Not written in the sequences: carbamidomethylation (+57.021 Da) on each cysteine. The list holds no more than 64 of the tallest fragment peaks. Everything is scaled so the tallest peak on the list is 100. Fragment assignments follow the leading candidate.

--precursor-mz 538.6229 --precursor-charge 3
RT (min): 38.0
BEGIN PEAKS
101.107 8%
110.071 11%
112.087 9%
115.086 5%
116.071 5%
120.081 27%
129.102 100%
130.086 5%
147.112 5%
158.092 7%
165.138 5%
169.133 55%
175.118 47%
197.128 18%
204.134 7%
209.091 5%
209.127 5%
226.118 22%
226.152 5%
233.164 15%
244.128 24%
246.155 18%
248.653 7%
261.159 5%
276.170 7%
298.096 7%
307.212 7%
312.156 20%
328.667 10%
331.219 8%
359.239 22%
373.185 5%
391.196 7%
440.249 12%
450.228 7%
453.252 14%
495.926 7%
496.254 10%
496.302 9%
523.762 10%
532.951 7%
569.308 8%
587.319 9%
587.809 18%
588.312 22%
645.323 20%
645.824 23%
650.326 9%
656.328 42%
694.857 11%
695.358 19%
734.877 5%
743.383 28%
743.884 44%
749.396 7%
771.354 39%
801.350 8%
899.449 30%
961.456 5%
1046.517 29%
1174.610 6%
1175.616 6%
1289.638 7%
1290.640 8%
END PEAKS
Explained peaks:
- y1, 175.12
- y2, 246.16
- y3, 359.24
- y4, 496.30
- y4++, 248.65
- y5, 656.33
- y5++, 328.67
- y6, 771.35
- y7, 899.45
- y7++, 450.23
- y8, 1046.52
- y8++, 523.76
- y9, 1174.61
- y9++, 587.81
- y10, 1289.64
- y10++, 645.32
- y11++, 694.86
- y12++, 743.38
- y12+++, 495.93
- b2, 226.15
- b4, 440.25
- y1-NH3, 158.09
- b2-NH3, 209.13
- b3-H2O, 307.21
- a1, 101.11
- prec-NH3+++, 532.95
- internal PV-CO, 169.13
- internal PV, 197.13
- internal DK, 244.13
- internal KF, 276.17
- internal CH, 298.10
- internal PVD, 312.16
- internal DKF, 391.20
- internal PVDKF, 587.32
- imm(H), 110.07
- imm(R-NH3), 112.09
- imm(F), 120.08
- y9++ isotope, 588.31
- y10++ isotope, 645.82
- y11++ isotope, 695.36
- y12++ isotope, 743.88
- y9 isotope, 1175.62
- y10 isotope, 1290.64
Peptide call: KPVDKFKDCHLAR
How sure: 99%
Molecular formula: C71H116N22O19S; Error: -2.4 ppm; Explained intensity: 74%; Protein: Lactotransferrin (LTF, P02788); Location: 256-268; Stretches of unproven order: none

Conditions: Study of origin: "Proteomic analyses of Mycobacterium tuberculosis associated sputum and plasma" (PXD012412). The study's record names Mycobacterium tuberculosis and Homo sapiens. Sample details: extract: FASP tryptic digest. The sample was digested using trypsin. Instrument and fragmentation method: Q Exactive, HCD.